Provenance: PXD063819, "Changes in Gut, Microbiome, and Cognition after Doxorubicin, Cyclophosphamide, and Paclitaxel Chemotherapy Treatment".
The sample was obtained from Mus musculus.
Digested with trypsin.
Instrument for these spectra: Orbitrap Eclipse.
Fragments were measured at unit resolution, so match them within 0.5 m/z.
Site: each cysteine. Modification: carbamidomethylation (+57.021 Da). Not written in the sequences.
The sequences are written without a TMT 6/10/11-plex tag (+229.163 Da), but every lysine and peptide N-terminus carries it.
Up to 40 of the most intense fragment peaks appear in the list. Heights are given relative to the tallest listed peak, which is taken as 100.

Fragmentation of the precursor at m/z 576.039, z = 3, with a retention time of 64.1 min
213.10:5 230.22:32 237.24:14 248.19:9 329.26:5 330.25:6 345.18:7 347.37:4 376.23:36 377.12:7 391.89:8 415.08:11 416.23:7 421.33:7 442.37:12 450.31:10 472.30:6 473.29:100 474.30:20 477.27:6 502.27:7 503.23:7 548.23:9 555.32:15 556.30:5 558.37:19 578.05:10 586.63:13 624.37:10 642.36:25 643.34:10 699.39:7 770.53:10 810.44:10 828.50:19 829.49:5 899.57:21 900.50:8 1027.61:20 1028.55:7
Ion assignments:
* 376.23 = y_1 +K
* 473.29 = y_2 +P
* 237.24 = y_2²⁺
* 586.63 = y_8²⁺
* 329.26 = b_1 +V
* 442.37 = b_2 +L
* 555.32 = b_3 +L
* 642.36 = b_4 +S
* 828.50 = b_5 +W
* 415.08 = b_5²⁺
* 899.57 = b_6 +A
* 1027.61 = b_7 +Q
* 624.37 = b_4-H2O
* 810.44 = b_5-H2O or y_5-NH3
* 377.12 = y_1 iso1
* 474.30 = y_2 iso1
* 556.30 = b_3 iso1
* 643.34 = b_4 iso1
* 829.49 = b_5 iso1
* 900.50 = b_6 iso1
* 1028.55 = b_7 iso1
Candidates: {"VLLSWAQLLPK": "almost certain"}
PTMs: only the fixed ones; Theoretical neutral mass: 1725.0959 Da; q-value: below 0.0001; Protein: Lactase/phlorizin hydrolase (Lct, F8VPT3); Position in protein: 91-101